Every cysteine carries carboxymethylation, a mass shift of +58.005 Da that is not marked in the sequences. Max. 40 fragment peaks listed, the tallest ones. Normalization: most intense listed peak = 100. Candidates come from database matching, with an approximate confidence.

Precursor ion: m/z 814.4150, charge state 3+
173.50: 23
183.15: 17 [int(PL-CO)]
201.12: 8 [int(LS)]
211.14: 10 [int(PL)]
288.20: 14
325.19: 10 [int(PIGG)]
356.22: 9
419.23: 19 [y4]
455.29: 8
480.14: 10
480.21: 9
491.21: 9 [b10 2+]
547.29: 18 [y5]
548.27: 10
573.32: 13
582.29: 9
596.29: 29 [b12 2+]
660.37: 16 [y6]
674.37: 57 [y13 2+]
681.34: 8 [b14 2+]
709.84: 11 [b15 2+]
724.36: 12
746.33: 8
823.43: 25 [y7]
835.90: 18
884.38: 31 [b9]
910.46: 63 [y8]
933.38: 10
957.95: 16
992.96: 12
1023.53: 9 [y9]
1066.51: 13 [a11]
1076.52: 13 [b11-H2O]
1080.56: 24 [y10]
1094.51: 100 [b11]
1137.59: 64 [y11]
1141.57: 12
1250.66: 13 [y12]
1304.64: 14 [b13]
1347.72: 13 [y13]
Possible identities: {"SSGEVDHTAPLPIGGLSYIQGNTK": "99%"}
Modified residues: none
Elemental formula: C106H169N29O37
Theoretical neutral mass: 2440.2234 Da
Error: -0.1 ppm
Intensity explained: 75%
Cleavages seen: 12 of 23
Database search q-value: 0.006
Measured neutral mass: 2440.223 Da
Termini: one end was not made by the enzyme
Order not shown by the fragments: S1-A9, G21-K24

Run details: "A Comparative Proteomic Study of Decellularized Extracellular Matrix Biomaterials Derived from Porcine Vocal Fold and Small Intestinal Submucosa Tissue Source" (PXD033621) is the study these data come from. This one is from Sus scrofa. Conditions of this sample: material: vocal fold; treatment: native (not decellularized). Proteins were proteolysed with trypsin. The data come from Orbitrap Fusion.